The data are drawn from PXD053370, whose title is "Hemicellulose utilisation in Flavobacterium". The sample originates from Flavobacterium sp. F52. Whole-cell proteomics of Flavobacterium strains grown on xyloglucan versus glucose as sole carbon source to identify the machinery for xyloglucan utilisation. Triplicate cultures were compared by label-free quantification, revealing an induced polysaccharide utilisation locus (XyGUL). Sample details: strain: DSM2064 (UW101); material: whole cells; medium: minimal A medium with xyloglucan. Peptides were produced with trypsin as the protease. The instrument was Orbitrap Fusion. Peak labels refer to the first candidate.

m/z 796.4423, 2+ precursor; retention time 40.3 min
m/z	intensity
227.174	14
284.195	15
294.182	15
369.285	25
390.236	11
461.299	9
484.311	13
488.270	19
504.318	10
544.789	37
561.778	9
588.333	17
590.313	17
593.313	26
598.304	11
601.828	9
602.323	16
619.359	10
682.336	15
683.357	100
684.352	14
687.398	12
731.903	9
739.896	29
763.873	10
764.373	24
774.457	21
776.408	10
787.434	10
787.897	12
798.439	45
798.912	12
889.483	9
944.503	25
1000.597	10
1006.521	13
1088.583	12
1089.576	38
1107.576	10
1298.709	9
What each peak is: [(683.357, "y11++"), (544.789, "b9++"), (739.896, "y12++"), (593.313, "b10++"), (774.457, "y6"), (590.313, "b5"), (294.182, "y2"), (227.174, "b2"), (1088.583, "b9"), (390.236, "b3"), (787.434, "precursor-H2O++"), (504.318, "y4"), (889.483, "y7"), (1298.709, "b11"), (601.828, "y10++")]
Shortlist:
1. LLYAEIDRNPLFK, 0.99
PTMs: none
Chemical formula: C75H118N18O20
Monoisotopic mass: 1590.8770 Da
Bond coverage: 9 of 12
Protein match: Phosphoserine aminotransferase (serC, A0A444VUA8)
Neutral mass: 1590.870 Da
Residues whose order the peaks leave open: A4-E5, R8-N9, F12-K13